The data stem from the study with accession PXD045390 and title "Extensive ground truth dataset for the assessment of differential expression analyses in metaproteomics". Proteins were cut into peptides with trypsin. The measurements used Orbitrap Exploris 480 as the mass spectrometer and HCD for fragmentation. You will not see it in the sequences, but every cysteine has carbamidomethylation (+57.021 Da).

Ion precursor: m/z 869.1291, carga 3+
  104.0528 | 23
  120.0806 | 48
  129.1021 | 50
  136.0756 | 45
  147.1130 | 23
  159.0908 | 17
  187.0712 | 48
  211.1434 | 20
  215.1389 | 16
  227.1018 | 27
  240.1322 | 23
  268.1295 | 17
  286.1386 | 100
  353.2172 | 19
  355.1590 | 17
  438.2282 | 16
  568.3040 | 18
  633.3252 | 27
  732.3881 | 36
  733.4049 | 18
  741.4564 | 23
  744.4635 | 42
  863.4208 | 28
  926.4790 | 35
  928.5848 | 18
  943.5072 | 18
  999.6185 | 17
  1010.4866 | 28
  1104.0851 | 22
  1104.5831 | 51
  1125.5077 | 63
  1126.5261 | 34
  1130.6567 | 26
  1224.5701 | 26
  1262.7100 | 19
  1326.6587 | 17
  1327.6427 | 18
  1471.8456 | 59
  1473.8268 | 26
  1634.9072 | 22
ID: EGVIGATSQQYPLMMAALGVEAIKK
Chance of being right: 90%
Backbone bonds with an ion: 10 of 24
Observed mass: 2604.365 Da
Stretches of unproven order: E1-G2, G5-Q10, P12-M14, A17-L18, G19-K24
Fragment ions:
mz,ion
147.1130,y1
744.4635,y7
928.5848,y9
999.6185,y10
1130.6567,y11
1471.8456,y14
1634.9072,y15
1104.0851,y21^2
187.0712,b2
286.1386,b3
129.1021,y1-H2O
268.1295,b3-H2O
438.2282,b5-H2O
1326.6587,b13-H2O
1327.6427,b13-NH3
211.1434,internal PL
104.0528,immonium M
136.0756,immonium Y
1104.5831,y21^2+i